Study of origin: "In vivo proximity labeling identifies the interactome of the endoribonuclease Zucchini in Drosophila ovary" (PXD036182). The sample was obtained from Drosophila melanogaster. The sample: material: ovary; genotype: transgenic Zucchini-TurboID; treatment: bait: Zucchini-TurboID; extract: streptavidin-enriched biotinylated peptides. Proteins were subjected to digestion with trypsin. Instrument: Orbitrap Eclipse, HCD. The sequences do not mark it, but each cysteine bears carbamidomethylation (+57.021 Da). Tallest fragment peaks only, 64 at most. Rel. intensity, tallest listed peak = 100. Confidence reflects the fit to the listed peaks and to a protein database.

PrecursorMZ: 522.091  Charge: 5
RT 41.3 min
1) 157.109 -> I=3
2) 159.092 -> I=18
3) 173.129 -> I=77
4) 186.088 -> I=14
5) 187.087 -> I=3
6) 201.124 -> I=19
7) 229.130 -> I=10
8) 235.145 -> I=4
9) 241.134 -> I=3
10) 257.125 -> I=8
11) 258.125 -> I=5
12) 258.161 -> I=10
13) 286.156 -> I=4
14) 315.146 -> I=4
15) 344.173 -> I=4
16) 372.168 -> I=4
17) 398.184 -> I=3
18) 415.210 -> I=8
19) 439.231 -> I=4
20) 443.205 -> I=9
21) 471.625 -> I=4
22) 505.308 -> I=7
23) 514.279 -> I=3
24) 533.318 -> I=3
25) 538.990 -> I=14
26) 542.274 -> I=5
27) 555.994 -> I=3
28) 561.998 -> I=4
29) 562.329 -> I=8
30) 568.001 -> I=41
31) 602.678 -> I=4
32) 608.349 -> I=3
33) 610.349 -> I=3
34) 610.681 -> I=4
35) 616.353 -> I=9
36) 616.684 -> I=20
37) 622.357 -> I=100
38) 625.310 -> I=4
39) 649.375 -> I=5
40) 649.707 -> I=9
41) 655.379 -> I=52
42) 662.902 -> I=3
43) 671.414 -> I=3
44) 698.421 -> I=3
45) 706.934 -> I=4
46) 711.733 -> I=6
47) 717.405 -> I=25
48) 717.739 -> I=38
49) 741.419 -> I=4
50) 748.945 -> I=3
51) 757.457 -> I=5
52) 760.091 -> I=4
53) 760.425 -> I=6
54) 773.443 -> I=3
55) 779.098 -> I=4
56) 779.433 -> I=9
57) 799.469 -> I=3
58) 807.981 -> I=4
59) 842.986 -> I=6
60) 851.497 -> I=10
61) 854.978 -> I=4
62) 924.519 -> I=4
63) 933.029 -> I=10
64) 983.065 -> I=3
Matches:
1. TVAGGAWVYSTTAAASVRSAVRRLR [0.90]
Elemental formula: C113H188N38O33 | Theoretical neutral mass: 2605.4201 Da | Intensity explained: 79% | Bonds covered: 11 of 24 | From protein: Large ribosomal subunit protein eL43 (RpL37A, Q9VMU4) | Organism: Drosophila melanogaster | Observed mass: 2605.419 Da | Residues whose order the peaks leave open: T1-V2, G5-A6, A14-R25
Peak labels: 157.109 is y1-H2O, 159.092 is W immonium, 173.129 is a2, 186.088 is int AGG, 201.124 is b2, 257.125 is int AGGA, 258.125 is int AW, 258.161 is int WV-CO, 286.156 is int WV, 315.146 is int GAW, 372.168 is int GGAW, 439.231 is b6-H2O, 471.625 is y13 3+, 505.308 is y14 3+, 538.990 is y15 3+, 568.001 is y16 3+, 622.357 is y17 3+, 625.310 is b7-H2O, 655.379 is y18 3+, 662.902 is y12-NH3 2+, 671.414 is y12 2+, 698.421 is y13-NH3 2+, 706.934 is y13 2+, 717.405 is y19 3+, 717.739 is y19 3+ isotope, 748.945 is y14-NH3 2+, 757.457 is y14 2+, 760.091 is y21 3+, 760.425 is y21 3+ isotope, 779.098 is y22 3+, 779.433 is y22 3+ isotope, 799.469 is y15-NH3 2+, 807.981 is y15 2+, 842.986 is y16-NH3 2+, 851.497 is y16 2+, 924.519 is y17-NH3 2+, 933.029 is y17 2+